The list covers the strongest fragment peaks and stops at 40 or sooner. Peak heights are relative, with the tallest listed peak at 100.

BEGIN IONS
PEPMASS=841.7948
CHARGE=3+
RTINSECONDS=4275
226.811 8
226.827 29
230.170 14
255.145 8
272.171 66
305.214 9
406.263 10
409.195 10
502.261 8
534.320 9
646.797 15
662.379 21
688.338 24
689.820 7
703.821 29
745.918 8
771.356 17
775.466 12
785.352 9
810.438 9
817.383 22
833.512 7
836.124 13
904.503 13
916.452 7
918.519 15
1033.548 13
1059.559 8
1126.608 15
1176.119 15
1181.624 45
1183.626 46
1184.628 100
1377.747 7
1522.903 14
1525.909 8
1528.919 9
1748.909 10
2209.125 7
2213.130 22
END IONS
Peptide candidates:
1) (+304.21)-TQQIEELQK(+304.21)EWTQ(+0.98)PR | 98%
Molecular formula: C99[13C]14H181N25[15N]4O35 | Calculated monoisotopic mass: 2522.3626 Da | Error: -0.0 ppm | Explained intensity: 43% | Order not shown by the fragments: Q8-K9, T12-Q13, P14-R15
Ions assigned:
  272.171 y(2)
  688.338 y(5)
  817.383 y(6)
  662.379 b(3)
  1126.608 b(13)++
  918.519 b(10)++
  1033.548 b(6)
  904.503 b(5)
  836.124 precursor-NH3+++
  775.466 b(4)
  406.263 b(1)
  1748.909 y(11)
  409.195 y(6)++
  534.320 b(2)
  810.438 y(10)++
  305.214 tag ion
  745.918 y(9)++
  1059.559 y(14)++
  255.145 y(2)-NH3
  502.261 y(4)
  1377.747 y(8)

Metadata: The protease here was trypsin. Source instrument: Orbitrap Fusion Lumos.